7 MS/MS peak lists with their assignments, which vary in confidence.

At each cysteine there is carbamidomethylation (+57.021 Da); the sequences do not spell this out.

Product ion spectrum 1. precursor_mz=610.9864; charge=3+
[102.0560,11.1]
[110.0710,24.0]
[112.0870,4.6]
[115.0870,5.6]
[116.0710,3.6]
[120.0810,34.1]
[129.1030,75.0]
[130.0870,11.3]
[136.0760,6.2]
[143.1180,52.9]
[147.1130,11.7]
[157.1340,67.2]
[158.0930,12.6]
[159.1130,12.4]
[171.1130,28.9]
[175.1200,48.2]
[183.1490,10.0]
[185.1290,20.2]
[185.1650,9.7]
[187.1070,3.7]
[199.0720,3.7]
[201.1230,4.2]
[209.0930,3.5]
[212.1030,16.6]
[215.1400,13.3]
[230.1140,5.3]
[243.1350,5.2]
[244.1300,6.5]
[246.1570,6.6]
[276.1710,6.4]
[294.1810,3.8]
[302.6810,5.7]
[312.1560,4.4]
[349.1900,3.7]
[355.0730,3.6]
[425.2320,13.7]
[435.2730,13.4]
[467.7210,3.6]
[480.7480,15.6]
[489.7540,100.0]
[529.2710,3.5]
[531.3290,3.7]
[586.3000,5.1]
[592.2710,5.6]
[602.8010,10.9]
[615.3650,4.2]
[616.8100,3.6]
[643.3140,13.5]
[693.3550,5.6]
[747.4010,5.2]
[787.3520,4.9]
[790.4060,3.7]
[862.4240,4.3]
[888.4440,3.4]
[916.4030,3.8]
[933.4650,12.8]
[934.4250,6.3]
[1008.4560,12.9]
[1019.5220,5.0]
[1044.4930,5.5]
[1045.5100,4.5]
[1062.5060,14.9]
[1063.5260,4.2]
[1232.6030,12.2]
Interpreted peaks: 147.11 = y1, 531.33 = y4, 747.40 = y6, 862.42 = y7, 933.47 = y8, 1062.51 = y9, 1232.60 = y11, 616.81 = y11++, 171.11 = b2, 129.10 = y1-H2O, 130.09 = y1-NH3, 244.13 = y2-H2O, 1044.49 = y9-H2O, 143.12 = a2, 102.06 = immonium E, 112.09 = immonium R-NH3
Assignment: AVLESVGIEADSERLDK
Reliability: almost certain
Error: +0.2 ppm
Bonds covered: 8 of 16
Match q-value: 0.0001
Order not shown by the fragments: A1-V2, L3-V6, G7-I8, S12-E13, R14-D16

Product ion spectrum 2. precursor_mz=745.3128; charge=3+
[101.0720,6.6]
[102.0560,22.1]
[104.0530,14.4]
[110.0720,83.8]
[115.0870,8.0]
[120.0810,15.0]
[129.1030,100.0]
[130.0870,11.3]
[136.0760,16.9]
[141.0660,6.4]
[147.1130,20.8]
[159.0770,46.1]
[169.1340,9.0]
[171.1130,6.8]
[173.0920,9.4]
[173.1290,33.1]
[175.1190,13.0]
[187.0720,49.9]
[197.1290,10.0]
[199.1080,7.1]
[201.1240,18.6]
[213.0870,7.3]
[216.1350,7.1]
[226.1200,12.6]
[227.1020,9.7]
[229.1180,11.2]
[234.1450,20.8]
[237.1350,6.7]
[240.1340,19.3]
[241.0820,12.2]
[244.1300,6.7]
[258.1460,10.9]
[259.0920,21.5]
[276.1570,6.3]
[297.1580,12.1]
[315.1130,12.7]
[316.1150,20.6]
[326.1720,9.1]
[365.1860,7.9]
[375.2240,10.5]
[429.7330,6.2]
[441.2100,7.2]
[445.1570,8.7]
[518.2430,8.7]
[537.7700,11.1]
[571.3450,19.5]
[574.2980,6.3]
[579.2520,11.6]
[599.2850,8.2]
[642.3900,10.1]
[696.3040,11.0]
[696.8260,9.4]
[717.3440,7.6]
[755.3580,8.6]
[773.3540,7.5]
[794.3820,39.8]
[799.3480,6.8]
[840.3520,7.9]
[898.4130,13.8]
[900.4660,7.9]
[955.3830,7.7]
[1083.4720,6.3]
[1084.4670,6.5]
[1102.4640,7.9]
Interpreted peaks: 441.21 = y4, 187.07 = b2, 316.12 = b3, 445.16 = b4, 799.35 = b7, 898.41 = b8, 518.24 = b9++, 229.12 = y2-H2O, 159.08 = a2, 326.17 = int PEV, 102.06 = immonium E, 110.07 = immonium H
Assignment: DAEEKPEVHSGSATTS[Phospho]SHGEV
Reliability: less likely
Competing matches: DAEEKPEVHSGSAT[Phospho]TSSHGEV (less likely); DAEEKPEVHSGSATT[Phospho]SSHGEV (less likely); DAEEKPEVHSGSATTSS[Phospho]HGEV (less likely)
Localization is not certain.

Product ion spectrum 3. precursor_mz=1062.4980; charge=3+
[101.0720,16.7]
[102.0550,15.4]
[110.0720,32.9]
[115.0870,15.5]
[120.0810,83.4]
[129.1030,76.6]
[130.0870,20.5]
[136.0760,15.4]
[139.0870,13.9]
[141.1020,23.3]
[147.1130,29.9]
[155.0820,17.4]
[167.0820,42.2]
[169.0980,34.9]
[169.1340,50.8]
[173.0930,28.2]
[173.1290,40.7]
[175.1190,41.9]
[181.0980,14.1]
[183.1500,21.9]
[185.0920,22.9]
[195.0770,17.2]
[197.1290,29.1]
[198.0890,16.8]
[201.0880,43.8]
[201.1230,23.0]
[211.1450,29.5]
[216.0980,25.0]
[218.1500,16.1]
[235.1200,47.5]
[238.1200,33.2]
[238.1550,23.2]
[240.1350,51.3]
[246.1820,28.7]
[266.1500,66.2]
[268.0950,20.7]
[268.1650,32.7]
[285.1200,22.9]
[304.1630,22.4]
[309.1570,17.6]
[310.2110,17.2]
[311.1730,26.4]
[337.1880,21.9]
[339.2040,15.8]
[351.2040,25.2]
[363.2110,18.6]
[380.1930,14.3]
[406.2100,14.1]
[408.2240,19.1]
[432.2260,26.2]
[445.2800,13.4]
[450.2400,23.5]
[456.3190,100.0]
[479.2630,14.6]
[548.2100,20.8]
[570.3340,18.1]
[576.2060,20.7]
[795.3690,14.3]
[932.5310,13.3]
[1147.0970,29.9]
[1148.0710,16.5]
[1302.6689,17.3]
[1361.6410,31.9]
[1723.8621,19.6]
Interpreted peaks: 147.11 = y1, 218.15 = y2, 445.28 = y4, 1361.64 = y12, 1723.86 = y15, 1147.10 = y21++, 201.09 = b2, 129.10 = y1-H2O, 130.09 = y1-NH3, 201.12 = y2-NH3, 795.37 = b9-H3PO4, 173.09 = a2, 240.14 = int PAA, 311.17 = int PAAA, 408.22 = int PAAAP, 479.26 = int PAAAPA, 101.07 = immonium Q, 102.06 = immonium E, 110.07 = immonium H, 120.08 = immonium F
Assignment: AESQS[Phospho]PAAAPAATTKPHKPDQDAFNENLAK
Reliability: about even

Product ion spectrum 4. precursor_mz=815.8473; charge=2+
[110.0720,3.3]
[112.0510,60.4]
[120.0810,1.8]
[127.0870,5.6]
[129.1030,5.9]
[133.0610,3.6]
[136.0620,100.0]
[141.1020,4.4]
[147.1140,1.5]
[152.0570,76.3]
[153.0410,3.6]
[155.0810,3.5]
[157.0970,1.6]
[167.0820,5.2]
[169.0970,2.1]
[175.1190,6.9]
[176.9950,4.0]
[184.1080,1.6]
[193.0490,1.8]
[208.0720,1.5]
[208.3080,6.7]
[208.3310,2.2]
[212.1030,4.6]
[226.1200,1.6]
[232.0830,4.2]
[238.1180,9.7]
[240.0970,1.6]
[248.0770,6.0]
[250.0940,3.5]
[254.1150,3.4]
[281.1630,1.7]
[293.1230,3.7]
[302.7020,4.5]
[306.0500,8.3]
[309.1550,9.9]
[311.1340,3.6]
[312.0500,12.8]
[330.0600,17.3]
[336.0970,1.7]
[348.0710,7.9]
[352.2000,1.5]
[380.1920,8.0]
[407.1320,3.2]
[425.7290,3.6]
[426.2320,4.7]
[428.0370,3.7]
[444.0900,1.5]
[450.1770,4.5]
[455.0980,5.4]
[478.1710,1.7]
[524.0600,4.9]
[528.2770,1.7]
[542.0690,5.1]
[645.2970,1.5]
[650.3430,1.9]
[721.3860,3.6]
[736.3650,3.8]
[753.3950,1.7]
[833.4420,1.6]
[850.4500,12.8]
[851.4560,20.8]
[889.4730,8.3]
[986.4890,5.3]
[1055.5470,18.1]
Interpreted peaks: 175.12 = y1, 650.34 = y6, 721.39 = y7, 889.47 = y9, 169.10 = b2, 336.10 = b3, 407.13 = b4, 478.17 = b5, 1055.55 = y11-H3PO4, 528.28 = y11-H3PO4++, 238.12 = b3-H3PO4, 309.16 = b4-H3PO4, 380.19 = b5-H3PO4, 141.10 = a2, 450.18 = a5
Assignment: APS[Phospho]AAPS[Phospho]PAASSTSLR
Reliability: almost certain
Error: -0.0 ppm
Bonds covered: 8 of 15
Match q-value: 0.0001
Order not shown by the fragments: A1-P2, P6-S7, P8-A9, S11-L15

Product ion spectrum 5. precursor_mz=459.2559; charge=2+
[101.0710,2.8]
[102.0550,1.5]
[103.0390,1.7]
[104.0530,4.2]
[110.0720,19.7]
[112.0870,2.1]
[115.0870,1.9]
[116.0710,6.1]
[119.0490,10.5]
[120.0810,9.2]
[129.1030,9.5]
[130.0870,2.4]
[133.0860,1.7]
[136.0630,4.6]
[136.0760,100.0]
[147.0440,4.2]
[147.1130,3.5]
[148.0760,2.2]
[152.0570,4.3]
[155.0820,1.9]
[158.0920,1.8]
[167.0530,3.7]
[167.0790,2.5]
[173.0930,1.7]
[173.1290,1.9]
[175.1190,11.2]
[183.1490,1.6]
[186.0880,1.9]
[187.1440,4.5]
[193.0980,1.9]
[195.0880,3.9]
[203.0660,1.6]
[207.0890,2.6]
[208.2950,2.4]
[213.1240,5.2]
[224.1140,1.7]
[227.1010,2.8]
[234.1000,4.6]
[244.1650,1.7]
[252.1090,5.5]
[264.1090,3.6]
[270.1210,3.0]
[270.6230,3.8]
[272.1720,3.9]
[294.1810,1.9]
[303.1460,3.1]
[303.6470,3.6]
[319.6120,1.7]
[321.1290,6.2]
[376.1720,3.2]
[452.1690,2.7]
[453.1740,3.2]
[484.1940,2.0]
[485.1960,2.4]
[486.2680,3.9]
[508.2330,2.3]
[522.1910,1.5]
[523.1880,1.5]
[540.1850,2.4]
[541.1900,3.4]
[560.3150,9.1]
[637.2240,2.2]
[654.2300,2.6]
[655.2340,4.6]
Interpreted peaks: 175.12 = y1, 560.32 = y5, 158.09 = y1-NH3, 486.27 = y4-NH3, 227.10 = b2-H2O, 116.07 = a1, 101.07 = immonium Q, 112.09 = immonium R-NH3
Assignment: [Acetyl]-TTIGSLQR
Reliability: highly likely
Error: -0.6 ppm
Bonds covered: 2 of 7
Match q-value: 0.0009
Order not shown by the fragments: T1-I3, G4-Q7

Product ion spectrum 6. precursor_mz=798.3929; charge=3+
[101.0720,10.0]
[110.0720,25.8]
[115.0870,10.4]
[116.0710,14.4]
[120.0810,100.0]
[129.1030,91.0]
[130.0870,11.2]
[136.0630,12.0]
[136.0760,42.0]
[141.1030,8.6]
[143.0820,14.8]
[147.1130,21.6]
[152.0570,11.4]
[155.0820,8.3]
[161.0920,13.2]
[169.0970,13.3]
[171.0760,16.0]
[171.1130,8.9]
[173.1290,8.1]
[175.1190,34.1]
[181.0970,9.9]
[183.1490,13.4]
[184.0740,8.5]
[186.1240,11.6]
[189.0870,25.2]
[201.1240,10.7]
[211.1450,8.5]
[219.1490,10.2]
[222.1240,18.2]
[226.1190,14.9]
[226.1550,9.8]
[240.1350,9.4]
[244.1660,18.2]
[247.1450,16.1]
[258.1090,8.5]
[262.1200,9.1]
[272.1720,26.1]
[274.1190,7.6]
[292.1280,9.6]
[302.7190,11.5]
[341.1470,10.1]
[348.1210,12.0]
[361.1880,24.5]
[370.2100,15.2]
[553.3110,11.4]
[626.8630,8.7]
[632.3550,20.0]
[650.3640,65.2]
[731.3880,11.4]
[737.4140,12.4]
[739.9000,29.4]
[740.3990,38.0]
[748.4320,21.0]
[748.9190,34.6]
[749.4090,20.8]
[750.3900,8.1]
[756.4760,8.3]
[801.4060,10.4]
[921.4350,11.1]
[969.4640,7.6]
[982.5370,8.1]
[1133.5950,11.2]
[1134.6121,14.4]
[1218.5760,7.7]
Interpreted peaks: 175.12 = y1, 272.17 = y2, 553.31 = y5, 650.36 = y6, 969.46 = b19++, 632.36 = y6-H2O, 101.07 = immonium Q, 120.08 = immonium F
Assignment: RQSS[Phospho]AAVSASTGDLGFKPPPSPR
Reliability: less likely
Competing matches: RQS[Phospho]SAAVSASTGDLGFKPPPSPR (less likely); RQSSAAVS[Phospho]ASTGDLGFKPPPSPR (less likely); RQSSAAVSAS[Phospho]TGDLGFKPPPSPR (less likely)
Localization is not certain.

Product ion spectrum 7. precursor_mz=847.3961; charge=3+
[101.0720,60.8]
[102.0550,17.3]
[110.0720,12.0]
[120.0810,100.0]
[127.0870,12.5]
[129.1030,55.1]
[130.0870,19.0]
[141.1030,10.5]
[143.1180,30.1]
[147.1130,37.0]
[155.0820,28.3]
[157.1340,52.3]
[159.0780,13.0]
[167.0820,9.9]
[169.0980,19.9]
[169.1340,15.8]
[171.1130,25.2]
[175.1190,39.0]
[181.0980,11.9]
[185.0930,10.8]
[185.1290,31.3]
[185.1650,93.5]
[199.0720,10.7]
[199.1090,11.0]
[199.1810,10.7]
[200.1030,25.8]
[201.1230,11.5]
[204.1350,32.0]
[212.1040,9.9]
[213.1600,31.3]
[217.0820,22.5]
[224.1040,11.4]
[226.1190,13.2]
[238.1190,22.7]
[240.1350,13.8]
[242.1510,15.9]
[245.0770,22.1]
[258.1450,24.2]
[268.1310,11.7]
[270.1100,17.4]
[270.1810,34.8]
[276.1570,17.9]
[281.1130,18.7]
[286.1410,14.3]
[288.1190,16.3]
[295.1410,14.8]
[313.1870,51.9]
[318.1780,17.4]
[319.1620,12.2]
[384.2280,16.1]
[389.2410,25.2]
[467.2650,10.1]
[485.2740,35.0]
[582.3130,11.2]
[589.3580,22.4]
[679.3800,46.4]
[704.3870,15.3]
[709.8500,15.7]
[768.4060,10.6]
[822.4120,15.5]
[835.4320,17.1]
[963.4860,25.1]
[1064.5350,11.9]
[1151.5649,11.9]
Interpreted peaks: 147.11 = y1, 276.16 = y2, 389.24 = y3, 589.36 = y5, 704.39 = y6, 835.43 = y7, 963.49 = y9, 1064.54 = y10, 1151.56 = y11, 185.13 = b2, 313.19 = b3, 384.23 = b4, 129.10 = y1-H2O, 130.09 = y1-NH3, 258.15 = y2-H2O, 709.85 = y14-H3PO4++, 822.41 = y17-H3PO4++, 157.13 = a2, 226.12 = int GPA, 268.13 = int PTS-H2O, 270.11 = int ASE-H2O, 286.14 = int PTS, 288.12 = int ASE, 101.07 = immonium Q, 102.06 = immonium E
Assignment: ALQASEAQGPAS[Phospho]PTSTGAMDSLLEK
Reliability: more likely than not
Competing matches: ALQASEAQGPASPT[Phospho]STGAMDSLLEK (less likely)
Localization is not certain.

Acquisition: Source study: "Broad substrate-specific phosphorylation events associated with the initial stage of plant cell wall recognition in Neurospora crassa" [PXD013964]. Sample source (organism): Neurospora crassa. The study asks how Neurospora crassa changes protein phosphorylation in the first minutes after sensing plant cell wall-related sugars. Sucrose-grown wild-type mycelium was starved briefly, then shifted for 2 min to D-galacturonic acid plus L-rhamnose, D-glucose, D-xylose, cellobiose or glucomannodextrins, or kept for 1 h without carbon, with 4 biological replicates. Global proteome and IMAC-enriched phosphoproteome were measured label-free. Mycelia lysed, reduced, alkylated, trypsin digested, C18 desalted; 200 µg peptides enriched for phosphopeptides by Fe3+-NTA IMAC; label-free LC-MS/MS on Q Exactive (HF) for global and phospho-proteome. Protease used: trypsin.